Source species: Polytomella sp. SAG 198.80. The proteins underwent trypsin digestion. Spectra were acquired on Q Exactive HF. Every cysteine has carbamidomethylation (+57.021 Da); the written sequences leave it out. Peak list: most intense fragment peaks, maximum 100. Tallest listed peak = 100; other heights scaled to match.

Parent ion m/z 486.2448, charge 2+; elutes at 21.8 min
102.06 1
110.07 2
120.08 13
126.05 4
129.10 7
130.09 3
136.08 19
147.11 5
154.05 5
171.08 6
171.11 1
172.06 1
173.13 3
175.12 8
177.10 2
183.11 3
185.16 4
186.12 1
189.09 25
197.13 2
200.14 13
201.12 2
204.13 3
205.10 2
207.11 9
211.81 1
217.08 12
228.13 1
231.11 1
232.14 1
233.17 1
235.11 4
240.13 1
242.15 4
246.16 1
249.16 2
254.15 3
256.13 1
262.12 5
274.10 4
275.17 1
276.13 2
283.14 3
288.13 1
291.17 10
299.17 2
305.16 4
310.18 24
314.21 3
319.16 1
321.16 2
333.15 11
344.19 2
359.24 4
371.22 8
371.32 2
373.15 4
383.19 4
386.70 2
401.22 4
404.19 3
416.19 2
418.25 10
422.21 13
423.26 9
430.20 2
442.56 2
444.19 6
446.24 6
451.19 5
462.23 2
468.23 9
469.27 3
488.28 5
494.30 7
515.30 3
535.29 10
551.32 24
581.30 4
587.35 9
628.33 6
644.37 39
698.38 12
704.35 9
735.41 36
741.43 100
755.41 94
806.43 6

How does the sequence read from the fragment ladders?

The precursor, m/z 486.2448 with charge state 2+, has neutral mass 970.475 Da.

Stepping through the y ions from the C-terminus, beginning from water plus a proton (19.018):
y1 147.11: +128.09 = K
y2 310.18: +163.07 = Y
y3 423.26: +113.08 = L/I
y4 494.30: +71.04 = A
y5 551.32: +57.02 = G
y6 698.38: +147.06 = F
y7 755.41: +57.03 = G
Whole peptide (MH+) minus the last y ion: 216.07 = possibly D + T, or E + S

b-ion series, N-terminus onward, starting at 1.007 (a proton):
b2 217.08: +216.07 = possibly D + T, or E + S
b3 274.10: +57.02 = G

That gives (216.07 Da)GFGALYK; these steps do not settle the rest. L = Leu or Ile.

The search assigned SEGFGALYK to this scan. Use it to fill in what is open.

- SE: calculated 216.075, observed 216.07
Whole peptide: calculated 970.476 Da, measured 970.475.

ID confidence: almost certain
Interpreted peaks: {"y7": 755.41, "a2": 189.09, "y5": 551.32, "y2": 310.18, "imm Y": 136.08, "imm F": 120.08, "b2": 217.08, "y6": 698.38, "int. GFGA": 333.15, "y3": 423.26, "y4": 494.30, "y1-H2O": 129.10, "int. GFG": 262.12, "y1": 147.11, "int. GAL": 242.15, "b3": 274.10, "y1-NH3": 130.09, "int. FGA": 276.13, "imm E": 102.06}